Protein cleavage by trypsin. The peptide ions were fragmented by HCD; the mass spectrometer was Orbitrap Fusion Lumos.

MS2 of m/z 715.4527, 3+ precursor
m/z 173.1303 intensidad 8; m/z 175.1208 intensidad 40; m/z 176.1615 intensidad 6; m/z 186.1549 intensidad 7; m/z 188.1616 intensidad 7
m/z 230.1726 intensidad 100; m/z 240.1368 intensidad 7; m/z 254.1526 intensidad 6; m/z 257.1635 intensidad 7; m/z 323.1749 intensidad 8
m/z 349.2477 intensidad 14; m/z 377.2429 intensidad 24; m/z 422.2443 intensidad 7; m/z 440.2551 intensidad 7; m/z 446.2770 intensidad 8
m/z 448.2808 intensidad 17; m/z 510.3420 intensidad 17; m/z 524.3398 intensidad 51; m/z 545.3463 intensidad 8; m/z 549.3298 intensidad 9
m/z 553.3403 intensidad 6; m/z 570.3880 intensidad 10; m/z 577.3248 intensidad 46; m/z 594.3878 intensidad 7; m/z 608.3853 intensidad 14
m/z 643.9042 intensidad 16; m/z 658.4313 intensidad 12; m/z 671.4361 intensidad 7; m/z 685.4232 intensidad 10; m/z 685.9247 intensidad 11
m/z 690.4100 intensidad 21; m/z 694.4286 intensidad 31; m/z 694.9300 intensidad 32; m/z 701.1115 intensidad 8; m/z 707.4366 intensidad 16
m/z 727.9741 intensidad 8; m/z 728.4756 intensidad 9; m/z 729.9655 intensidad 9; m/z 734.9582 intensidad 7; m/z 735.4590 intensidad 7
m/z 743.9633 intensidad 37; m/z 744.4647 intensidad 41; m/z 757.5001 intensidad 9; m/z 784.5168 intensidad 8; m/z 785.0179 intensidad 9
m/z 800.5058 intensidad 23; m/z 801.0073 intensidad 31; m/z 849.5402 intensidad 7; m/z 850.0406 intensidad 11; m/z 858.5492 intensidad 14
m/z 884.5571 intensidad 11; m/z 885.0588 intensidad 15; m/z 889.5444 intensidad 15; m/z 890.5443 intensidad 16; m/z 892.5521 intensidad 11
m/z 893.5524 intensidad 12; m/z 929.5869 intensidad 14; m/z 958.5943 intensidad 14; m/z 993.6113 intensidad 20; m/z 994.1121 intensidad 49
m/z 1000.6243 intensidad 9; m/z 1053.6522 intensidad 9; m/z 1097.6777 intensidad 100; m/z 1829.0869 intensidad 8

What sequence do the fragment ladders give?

Neutral precursor mass: 2143.336 Da, from m/z 715.4527 at charge 3+.

Here is the y series, read from the C-terminus and starting from water plus a proton (19.018):
y1 175.1208: +156.1030 = R
y 446.2770: +271.1562 = a stretch that the mass alone does not identify
y 545.3463: +99.0693 = V
y 658.4313: +113.0850 = L/I
y 757.5001: +99.0688 = V
y 858.5492: +101.0491 = T
y 929.5869: +71.0377 = A
y 1000.6243: +71.0374 = A
y 1097.6777: +97.0534 = P
Remaining mass between the last y ion and MH+: 1046.67 = a stretch that the mass alone does not identify

Stepping through the b ions from the N-terminus, beginning from a proton (1.007):
b1 377.2429: +376.2356 = F with the terminal +229.16
b2 448.2808: +71.0379 = A
b3 577.3248: +129.0440 = E
b4 690.4100: +113.0852 = L/I

b 690.4100 plus y 1097.6777 differs from the neutral mass plus two protons by 357.26 = K(+229.16)

Partial sequence: (+229.16)-FAELK(+229.16)PAATVLV<gap 271.1562>R. L is written for L/I.

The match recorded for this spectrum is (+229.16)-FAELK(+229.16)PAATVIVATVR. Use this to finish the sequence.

271.1562: ATV, 271.153 by calculation
Peptide mass: 2143.313 Da (calculated).

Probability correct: 0.99
Fragment ions: 1097.6777 = y11, 230.1726 = cleaved tag, 524.3398 = b5++, 577.3248 = b3, 744.4647 = b10++ isotope, 175.1208 = y1, 743.9633 = b10++, 694.9300 = b9++ isotope, 801.0073 = b11++ isotope, 694.4286 = b9++, 377.2429 = b1, 800.5058 = b11++, 690.4100 = b4, 448.2808 = b2, 643.9042 = b8++, 885.0588 = y15++ isotope, 608.3853 = b7++, 349.2477 = a1, 858.5492 = y8, 929.5869 = y9, 658.4313 = y6, 850.0406 = b12++, 685.9247 = b9-H2O++ isotope, 884.5571 = y15++, 685.4232 = b9-H2O++, 1000.6243 = y10, 728.4756 = y12++ isotope, 549.3298 = a3, 757.5001 = y7, 785.0179 = y13++ isotope, 727.9741 = y12++, 545.3463 = y5, 784.5168 = y13++, 446.2770 = y4, 440.2551 = internal PAATV, 735.4590 = b10-H2O++ isotope, 734.9582 = b10-H2O++, 257.1635 = y2-NH3, 240.1368 = internal PAA, 671.4361 = internal AELK(+229.16), 553.3403 = internal PAATVI